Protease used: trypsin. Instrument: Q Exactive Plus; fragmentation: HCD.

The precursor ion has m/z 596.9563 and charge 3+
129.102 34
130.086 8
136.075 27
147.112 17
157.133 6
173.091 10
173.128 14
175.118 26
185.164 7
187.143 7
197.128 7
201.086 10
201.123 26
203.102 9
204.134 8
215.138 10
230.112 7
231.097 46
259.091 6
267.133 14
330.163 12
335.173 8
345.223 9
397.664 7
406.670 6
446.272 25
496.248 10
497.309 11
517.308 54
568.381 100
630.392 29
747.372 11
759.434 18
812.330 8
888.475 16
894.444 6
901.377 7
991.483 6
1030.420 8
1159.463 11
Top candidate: VM[+15.9949]HGGSGSTAEEIATAVR, 90%
Chemical formula: C72H121N23O28S; Monoisotopic mass: 1787.8472 Da; Precursor mass error: -0.1 ppm; Matched intensity: 33%; Cleavage: one end was not made by the enzyme; Stretches of unproven order: V1-A10, A16-V17
Peaks accounted for:
129.102 34 none
130.086 8 none
136.075 27 none
147.112 17 none
157.133 6 none
173.091 10 none
173.128 14 none
175.118 26 y_1
185.164 7 none
187.143 7 none
197.128 7 none
201.086 10 none
201.123 26 none
203.102 9 none
204.134 8 none
215.138 10 none
230.112 7 none
231.097 46 none
259.091 6 none
267.133 14 none
330.163 12 none
335.173 8 none
345.223 9 y_3
397.664 7 none
406.670 6 b_9-H2O²⁺
446.272 25 y_4
496.248 10 none
497.309 11 none
517.308 54 y_5
568.381 100 none
630.392 29 y_6
747.372 11 none
759.434 18 y_7
812.330 8 b_9-H2O
888.475 16 y_8
894.444 6 none
901.377 7 b_10
991.483 6 none
1030.420 8 b_11
1159.463 11 b_12